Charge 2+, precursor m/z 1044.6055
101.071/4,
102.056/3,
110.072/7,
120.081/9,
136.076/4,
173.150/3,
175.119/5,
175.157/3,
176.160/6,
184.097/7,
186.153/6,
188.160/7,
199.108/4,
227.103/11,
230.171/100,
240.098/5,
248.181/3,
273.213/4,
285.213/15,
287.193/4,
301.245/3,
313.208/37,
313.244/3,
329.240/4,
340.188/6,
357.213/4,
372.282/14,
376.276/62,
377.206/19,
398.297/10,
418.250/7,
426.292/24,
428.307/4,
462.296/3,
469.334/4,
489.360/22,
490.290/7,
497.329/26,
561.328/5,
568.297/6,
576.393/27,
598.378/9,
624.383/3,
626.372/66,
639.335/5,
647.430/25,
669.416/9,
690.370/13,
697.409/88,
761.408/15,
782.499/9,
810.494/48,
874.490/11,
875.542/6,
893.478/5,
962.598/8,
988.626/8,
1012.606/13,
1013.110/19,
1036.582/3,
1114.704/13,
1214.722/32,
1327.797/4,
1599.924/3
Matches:
- (tmt)-M(ox)IAEAIPELK(succ)ASIK(tmt) (0.90)
PTMs: a TMT 6/10/11-plex tag on the N-terminus, oxidation on M1, succinylation on K10 and a TMT 6/10/11-plex tag on K14 | Elemental formula: C88[13C]8H164N18[15N]2O28S | Precursor error: +0.5 ppm | Bond coverage: 12 of 13 | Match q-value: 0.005 | From protein: Malate dehydrogenase, mitochondrial (Mdh2, P08249) | Protein positions: 315-328
Annotated peaks:
whole tag 230.171
b5-CH4SO 697.409
b4-CH4SO 626.372
y1 376.276
b6-CH4SO 810.494
y8 1214.722
y3 576.393
b3-CH4SO 497.329
y4 647.430
b2-CH4SO 426.292
y2 489.360
b1 377.206
parent-CH4SO^2 13C 1013.110
b5 761.408
b4 690.370
parent-CH4SO^2 1012.606
b6 874.490
y6 988.626
b2 490.290
int(PELK(succ)) 568.297
int(IPE) 340.188
y5 875.542
b3 561.328
int(PELK(succ)A) 639.335
y9 1327.797
Imm-E 102.056
a2 462.296
b8-CH4SO 1036.582

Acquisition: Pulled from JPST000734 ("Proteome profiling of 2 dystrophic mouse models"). Derived from Mus musculus. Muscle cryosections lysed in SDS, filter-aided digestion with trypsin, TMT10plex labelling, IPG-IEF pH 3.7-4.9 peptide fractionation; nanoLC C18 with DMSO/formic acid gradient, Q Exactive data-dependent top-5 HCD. The sample: strain: C57BL/6 background; material: tibialis anterior muscle; health: mixed: healthy and Duchenne muscular dystrophy models; time: 16 weeks of age; multiplexed genotypes: wild type, mdx, mdx52 (3 mice each); fraction: IEF fraction 37. Digestion enzyme: trypsin. Note that the data were acquired on Q Exactive with HCD fragmentation.